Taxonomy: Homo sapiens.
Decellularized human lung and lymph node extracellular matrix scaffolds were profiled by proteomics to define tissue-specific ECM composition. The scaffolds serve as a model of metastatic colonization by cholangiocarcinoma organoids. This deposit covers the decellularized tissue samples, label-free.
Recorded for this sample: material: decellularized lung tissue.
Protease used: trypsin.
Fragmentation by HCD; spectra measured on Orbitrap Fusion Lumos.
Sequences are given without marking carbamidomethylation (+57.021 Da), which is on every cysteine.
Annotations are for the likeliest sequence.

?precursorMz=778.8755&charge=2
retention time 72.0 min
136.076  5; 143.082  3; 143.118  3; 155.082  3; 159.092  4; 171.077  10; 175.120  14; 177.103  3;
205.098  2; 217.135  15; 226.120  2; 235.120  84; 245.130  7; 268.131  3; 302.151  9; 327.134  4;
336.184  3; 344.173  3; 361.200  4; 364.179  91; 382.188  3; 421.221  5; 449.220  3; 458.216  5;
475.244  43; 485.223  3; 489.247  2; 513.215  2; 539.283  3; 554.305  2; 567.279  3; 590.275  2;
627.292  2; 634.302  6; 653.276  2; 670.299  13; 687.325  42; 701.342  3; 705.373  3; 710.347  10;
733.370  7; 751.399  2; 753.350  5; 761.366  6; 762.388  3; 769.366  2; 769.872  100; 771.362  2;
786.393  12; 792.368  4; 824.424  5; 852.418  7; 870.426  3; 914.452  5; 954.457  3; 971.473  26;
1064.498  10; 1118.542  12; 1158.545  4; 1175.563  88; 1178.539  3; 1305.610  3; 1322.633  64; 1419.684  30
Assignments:
imm(W) 159.092
y1+ 175.120
FG-CO internal 177.103
FG internal 205.098
PF-CO internal 217.135
b2+ 235.120
PF internal 245.130
PFG internal 302.151
PDN internal 327.134
y2-NH3+ 344.173
y2+ 361.200
b3-H2O+ 364.179
b3+ 382.188
y7-NH3++ 449.220
y3-NH3+ 458.216
y3+ 475.244
PDNW internal 513.215
y4+ 590.275
PFGFGQ internal 634.302
y5-NH3+ 670.299
y5+ 687.325
y12-H2O++ 701.342
y12++ 710.347
b7-H2O+ 753.350
y6-NH3+ 769.366
precursor-H2O++ 769.872
b7+ 771.362
y6+ 786.393
b8-H2O+ 852.418
b8+ 870.426
y7+ 914.452
y8+ 971.473
b10-H2O+ 1064.498
y9+ 1118.542
y10-NH3+ 1158.545
y10+ 1175.563
b11-H2O+ 1178.539
y11-NH3+ 1305.610
y11+ 1322.633
y12+ 1419.684
Leading candidate: HPFGFGQVPDNWR - 0.99
Precursor mass error: +2.8 ppm | Cleavages seen: 12 of 12 | Neutral mass: 1555.736 Da | Residues the ladder does not order: none